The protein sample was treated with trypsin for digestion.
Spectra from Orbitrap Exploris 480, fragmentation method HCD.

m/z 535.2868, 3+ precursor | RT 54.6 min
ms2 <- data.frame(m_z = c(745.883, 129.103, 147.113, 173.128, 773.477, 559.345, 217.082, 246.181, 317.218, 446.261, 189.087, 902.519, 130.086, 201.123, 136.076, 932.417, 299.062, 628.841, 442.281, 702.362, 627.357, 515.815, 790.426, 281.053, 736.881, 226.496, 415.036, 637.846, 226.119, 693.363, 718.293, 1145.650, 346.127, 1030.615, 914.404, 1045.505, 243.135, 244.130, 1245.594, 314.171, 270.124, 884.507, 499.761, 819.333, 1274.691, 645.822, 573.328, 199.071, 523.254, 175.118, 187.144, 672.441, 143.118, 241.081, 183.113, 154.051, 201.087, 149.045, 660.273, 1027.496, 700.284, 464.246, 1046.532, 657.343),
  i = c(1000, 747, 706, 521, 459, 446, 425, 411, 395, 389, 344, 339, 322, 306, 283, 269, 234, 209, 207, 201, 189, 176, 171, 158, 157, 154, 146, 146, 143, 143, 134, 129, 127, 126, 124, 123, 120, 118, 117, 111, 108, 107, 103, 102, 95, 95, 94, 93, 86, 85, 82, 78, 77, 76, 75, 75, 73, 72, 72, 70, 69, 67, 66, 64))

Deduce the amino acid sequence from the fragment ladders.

The 3+ precursor at m/z 535.2868 corresponds to a neutral mass of 1602.839 Da.

y ladder (C-terminus first), start = water + proton (19.018):
y1 147.113: +128.095 = K
y2 246.181: +99.068 = V
y3 317.218: +71.037 = A
y4 446.261: +129.043 = E
y5 559.345: +113.084 = L/I
y7 773.477: +214.132 = a gap consistent with L/I + T
y8 902.519: +129.042 = E
y9 1030.615: +128.096 = K
y10 1145.650: +115.035 = D
y11 1274.691: +129.041 = E
How far from the last y ion to MH+? 329.15 = unidentified residues

Take a proton (1.007) as the start and read the b series from the N-terminus:
b2 201.123: +200.116 = a gap consistent with L/I + S, or T + V
b 932.417: +731.294 = unidentified residues
b 1045.505: +113.088 = L/I

Across the two ladders, b 201.123 to the complement of y 1274.691: 129.04 = E
Across the two ladders, b 932.417 to the complement of y 773.477: 101.04 = T

Putting the steps together: [gap 200.116]EEDKETLLEAVK. This is not a full sequence. L = Leu or Ile.

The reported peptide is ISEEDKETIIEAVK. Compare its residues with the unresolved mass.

IS accounts for the 200.116 gap (calc. 200.116).
Total: 1602.835 Da calculated, 1602.839 Da from the precursor.

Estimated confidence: very high, 99%
Fragment matches: y1 at 147.113; y2 at 246.181; y3 at 317.218; y4 at 446.261; y5 at 559.345; y7 at 773.477; y8 at 902.519; y9 at 1030.615; y9²⁺ at 515.815; y10 at 1145.650; y10²⁺ at 573.328; y11 at 1274.691; y11²⁺ at 637.846; y12²⁺ at 702.362; y13²⁺ at 745.883; b2 at 201.123; b8 at 932.417; b9 at 1045.505; b9²⁺ at 523.254; y1-H2O at 129.103; y1-NH3 at 130.086; y8-H2O at 884.507; y11-H2O²⁺ at 628.841; y12-H2O²⁺ at 693.363; y13-H2O²⁺ at 736.881; b2-H2O at 183.113; b8-H2O at 914.404; b9-H2O at 1027.496; a2 at 173.128; int(SE-CO) at 189.087; int(SE-H2O) at 199.071; int(EA) at 201.087; int(SE) at 217.082; int(IE) at 243.135; int(DK) at 244.130; int(IEA) at 314.171; int(SEE) at 346.127